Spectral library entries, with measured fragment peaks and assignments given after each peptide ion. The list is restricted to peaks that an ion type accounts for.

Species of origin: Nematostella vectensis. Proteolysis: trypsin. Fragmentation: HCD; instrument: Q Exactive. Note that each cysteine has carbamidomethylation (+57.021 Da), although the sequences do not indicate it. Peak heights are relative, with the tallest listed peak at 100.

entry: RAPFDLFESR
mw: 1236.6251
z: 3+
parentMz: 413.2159
Product m/z | Int. % | annotation
--- | --- | ---
86.097 | 69 | Imm-L/I
88.040 | 11 | Imm-D
102.055 | 2 | Imm-E
112.087 | 4 | Imm-R-NH3
120.081 | 90 | Imm-F
157.108 | 4 | y1-H2O
158.092 | 11 | y1-NH3
163.103 | 4 | b3^2
175.119 | 15 | y1
200.152 | 4 | a2
211.119 | 3 | b2-NH3
228.145 | 28 | b2
245.124 | 7 | y2-NH3
249.123 | 4 | internal-FE-CO
262.151 | 47 | y2
269.635 | 7 | y4^2
277.118 | 4 | internal-FE
294.151 | 3 | b5^2
325.197 | 5 | b3
360.156 | 4 | internal-PFD
373.183 | 8 | y3-H2O
391.193 | 44 | y3
444.271 | 6 | a4
472.267 | 18 | b4
520.251 | 2 | y4-H2O
521.240 | 3 | y4-NH3
538.262 | 55 | y4
570.266 | 3 | b5-NH3
587.293 | 100 | b5
651.346 | 9 | y5
700.376 | 18 | b6
766.372 | 4 | y6
//
Estimated confidence: high, 99%

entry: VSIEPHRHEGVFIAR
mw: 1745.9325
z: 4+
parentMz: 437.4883
Product m/z | Int. % | annotation
--- | --- | ---
158.092 | 6 | y1-NH3
159.113 | 8 | a2
175.119 | 29 | y1
187.107 | 7 | b2
246.154 | 7 | y2
359.244 | 7 | y3
407.891 | 9 | y10^3
440.242 | 40 | y11^3
506.310 | 14 | y4
542.806 | 10 | y9^2
549.962 | 16 | y14^3
611.333 | 16 | y10^2
651.346 | 7 | y11-NH3^2
659.859 | 100 | y11^2
662.399 | 12 | y6
715.373 | 12 | y12-H2O^2
724.382 | 29 | y12^2
791.440 | 5 | y7
928.493 | 6 | y8
//
Estimated confidence: high, 99%

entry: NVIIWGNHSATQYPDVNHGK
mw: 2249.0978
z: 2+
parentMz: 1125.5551
Product m/z | Int. % | annotation
--- | --- | ---
186.124 | 37 | a2
195.088 | 7 | internal-HG
204.133 | 10 | y2
214.118 | 80 | b2
252.109 | 11 | internal-NH
299.208 | 7 | a3
327.203 | 100 | b3
341.193 | 29 | y3
351.177 | 3 | internal-VNH
438.209 | 7 | y4-NH3
440.286 | 24 | b4
455.236 | 27 | y4
537.279 | 9 | y5-NH3
554.305 | 24 | y5
563.257 | 7 | internal-PDVNH
620.277 | 3 | internal-PDVNHG
626.369 | 7 | b5
727.339 | 3 | y13^2
748.378 | 7 | y7-H2O
749.361 | 13 | y7-NH3
766.383 | 63 | y7
804.364 | 4 | y15-NH3^2
812.877 | 8 | y15^2
897.411 | 9 | y16-NH3^2
905.915 | 24 | y16^2
929.442 | 26 | y8
934.490 | 14 | b8
953.948 | 8 | y17-NH3^2
962.459 | 14 | y17^2
1018.995 | 7 | y18^2
1021.521 | 4 | b9
1023.990 | 4 | b18^2
1040.483 | 10 | y9-NH3
1068.532 | 3 | y19^2
1092.559 | 8 | b10
1116.549 | 10 | prec-H2O^2
1117.047 | 42 | prec-NH3^2
1158.549 | 19 | y10
1193.612 | 4 | b11
1229.592 | 14 | y11
1316.625 | 21 | y12
1321.660 | 16 | b12
1453.695 | 11 | y13
1456.726 | 5 | a13
1484.734 | 20 | b13
1567.729 | 8 | y14
1607.734 | 6 | y15-NH3
1624.744 | 27 | y15
1696.805 | 9 | b15
1793.795 | 7 | y16-NH3
1795.867 | 7 | b16
1810.805 | 18 | y16
1909.925 | 7 | b17
1923.922 | 8 | y17
//
Estimated confidence: high, 99%